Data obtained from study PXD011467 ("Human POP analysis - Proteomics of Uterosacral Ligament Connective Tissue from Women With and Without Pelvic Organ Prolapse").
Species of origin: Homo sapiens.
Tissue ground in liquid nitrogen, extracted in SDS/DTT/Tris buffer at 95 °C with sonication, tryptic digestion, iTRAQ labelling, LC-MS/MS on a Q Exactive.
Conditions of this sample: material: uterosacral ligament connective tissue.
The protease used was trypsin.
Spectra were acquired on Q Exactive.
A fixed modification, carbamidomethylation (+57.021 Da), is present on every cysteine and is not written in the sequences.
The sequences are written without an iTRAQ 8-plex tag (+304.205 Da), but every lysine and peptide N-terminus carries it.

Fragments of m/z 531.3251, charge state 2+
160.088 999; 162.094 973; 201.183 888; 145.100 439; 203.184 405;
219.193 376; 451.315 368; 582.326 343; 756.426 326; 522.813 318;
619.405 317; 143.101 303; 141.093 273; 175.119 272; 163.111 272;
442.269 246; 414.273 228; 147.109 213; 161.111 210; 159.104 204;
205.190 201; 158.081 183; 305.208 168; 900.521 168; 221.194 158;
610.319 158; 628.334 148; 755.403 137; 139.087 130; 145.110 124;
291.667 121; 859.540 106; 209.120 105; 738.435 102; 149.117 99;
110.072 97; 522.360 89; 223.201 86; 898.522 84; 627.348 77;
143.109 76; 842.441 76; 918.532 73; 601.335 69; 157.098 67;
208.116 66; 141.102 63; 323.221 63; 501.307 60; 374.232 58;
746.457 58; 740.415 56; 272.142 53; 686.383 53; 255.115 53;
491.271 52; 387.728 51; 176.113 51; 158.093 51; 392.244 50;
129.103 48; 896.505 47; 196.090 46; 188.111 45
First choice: RGGQALR (high)
Mods: only the fixed ones | Chemical formula: C37[13C]7H80N17[15N]O12 | Theoretical neutral mass: 1060.6408 Da | Precursor mass error: -4.9 ppm | Explained intensity: 7% | Cleavages seen: 3 of 6 | Measured neutral mass: 1060.636 Da | Order not shown by the fragments: G2-A5
Explained peaks:
- y1-NH3, 158.09
- y1, 175.12
- b5^2, 387.73
- b2-NH3, 501.31
- p-NH3^2, 522.81
- y6, 601.34
- b4-NH3, 686.38